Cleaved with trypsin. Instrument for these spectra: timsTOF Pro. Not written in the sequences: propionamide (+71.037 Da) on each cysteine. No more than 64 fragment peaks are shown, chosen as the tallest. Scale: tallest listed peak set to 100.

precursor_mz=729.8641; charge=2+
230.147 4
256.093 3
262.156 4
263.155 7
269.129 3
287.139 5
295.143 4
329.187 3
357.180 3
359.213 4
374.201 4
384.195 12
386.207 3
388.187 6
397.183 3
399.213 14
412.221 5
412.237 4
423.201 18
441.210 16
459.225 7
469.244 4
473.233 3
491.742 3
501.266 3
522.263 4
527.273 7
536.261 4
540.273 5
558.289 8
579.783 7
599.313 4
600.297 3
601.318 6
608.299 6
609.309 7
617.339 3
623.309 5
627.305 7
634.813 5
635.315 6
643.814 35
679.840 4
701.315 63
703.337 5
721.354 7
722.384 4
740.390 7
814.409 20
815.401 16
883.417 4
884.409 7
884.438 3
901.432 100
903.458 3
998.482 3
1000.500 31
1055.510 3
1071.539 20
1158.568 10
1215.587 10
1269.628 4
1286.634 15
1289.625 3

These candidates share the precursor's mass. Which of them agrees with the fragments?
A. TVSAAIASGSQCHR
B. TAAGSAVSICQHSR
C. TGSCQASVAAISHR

Option: B; peptide: TAAGSAVSICQHSR. Totals of matched b and y ions: 1 for A, 17 for B and 1 for C.

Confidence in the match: 99%
Peak labels: y2 +SR 262.156 | y3 +H 399.213 | y4 +Q 527.273 | y5 +C 701.315 | y6 +I 814.409 | y7 +S 901.432 | y8 +V 1000.500 | y9 +A 1071.539 | y10 +S 1158.568 | y10++ 579.783 | y11 +G 1215.587 | y11++ 608.299 | y12 +A 1286.634 | y12++ 643.814 | b5 388.187 | b6 +A 459.225 | b7 +V 558.289 | y7-H2O 883.417 | y7-NH3 884.409 | y8-H2O++ 491.742 | y12-H2O++ 634.813 | y12-NH3++ 635.315 | b6-H2O 441.210 | b7-H2O 540.273 | b8-H2O 627.305 | b9-H2O 740.390 | parent-NH3++ 721.354